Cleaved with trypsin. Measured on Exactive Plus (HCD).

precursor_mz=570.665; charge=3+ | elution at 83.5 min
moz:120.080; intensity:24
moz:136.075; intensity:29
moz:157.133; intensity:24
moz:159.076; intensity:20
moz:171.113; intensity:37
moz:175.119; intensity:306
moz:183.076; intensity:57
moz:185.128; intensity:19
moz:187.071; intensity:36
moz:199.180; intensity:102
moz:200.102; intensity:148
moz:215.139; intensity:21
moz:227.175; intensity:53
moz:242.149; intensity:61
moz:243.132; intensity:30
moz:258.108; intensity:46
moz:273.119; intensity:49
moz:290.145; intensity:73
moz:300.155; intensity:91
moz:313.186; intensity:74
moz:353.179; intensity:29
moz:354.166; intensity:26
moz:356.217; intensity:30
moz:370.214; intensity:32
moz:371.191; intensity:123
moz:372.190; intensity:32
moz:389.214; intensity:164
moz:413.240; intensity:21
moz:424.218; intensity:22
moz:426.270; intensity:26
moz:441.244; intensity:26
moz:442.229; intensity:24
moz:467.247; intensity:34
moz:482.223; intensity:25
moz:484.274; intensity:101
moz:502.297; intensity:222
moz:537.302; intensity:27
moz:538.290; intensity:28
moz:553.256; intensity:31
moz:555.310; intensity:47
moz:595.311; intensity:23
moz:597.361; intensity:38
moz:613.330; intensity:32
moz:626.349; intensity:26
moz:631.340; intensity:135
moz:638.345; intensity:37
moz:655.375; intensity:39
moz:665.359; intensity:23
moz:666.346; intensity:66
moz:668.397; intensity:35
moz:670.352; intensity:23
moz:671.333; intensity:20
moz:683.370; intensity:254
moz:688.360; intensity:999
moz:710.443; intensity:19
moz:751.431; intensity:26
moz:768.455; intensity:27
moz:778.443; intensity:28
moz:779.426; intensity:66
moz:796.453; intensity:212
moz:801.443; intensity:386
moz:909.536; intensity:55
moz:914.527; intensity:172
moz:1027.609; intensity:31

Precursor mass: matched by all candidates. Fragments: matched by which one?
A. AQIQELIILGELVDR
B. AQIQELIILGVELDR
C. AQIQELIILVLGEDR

A
Series b and y, matched ions: 15 for A, 13 for B and 12 for C.

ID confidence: confident, 99%
Assigned peaks: y1+ 175.119; y2+ 290.145; y3+ 389.214; y4+ 502.297; y5+ 631.340; y6+ 688.360; y7+ 801.443; y8+ 914.527; y9+ 1027.609; b2+ 200.102; b3+ 313.186; b4+ 441.244; b6+ 683.370; b7+ 796.453; b8+ 909.536; y2-NH3+ 273.119; y3-NH3+ 372.190; y5-H2O+ 613.330; y6-H2O+ 670.352; y6-NH3+ 671.333; b2-NH3+ 183.076; b4-NH3+ 424.218; b5-NH3+ 553.256; b6-H2O+ 665.359; b6-NH3+ 666.346; b7-H2O+ 778.443; b7-NH3+ 779.426; a6+ 655.375; a7+ 768.455; GE-CO internal 159.076; LG internal 171.113; GE internal 187.071; LI-CO internal 199.180; EL-CO internal 215.139; LI internal 227.175; QI internal 242.149; EL internal 243.132; QE internal 258.108; LGE internal 300.155; IQE-H2O internal 353.179; ELI internal 356.217; IQE internal 371.191; ILGE internal 413.240; IQEL internal 484.274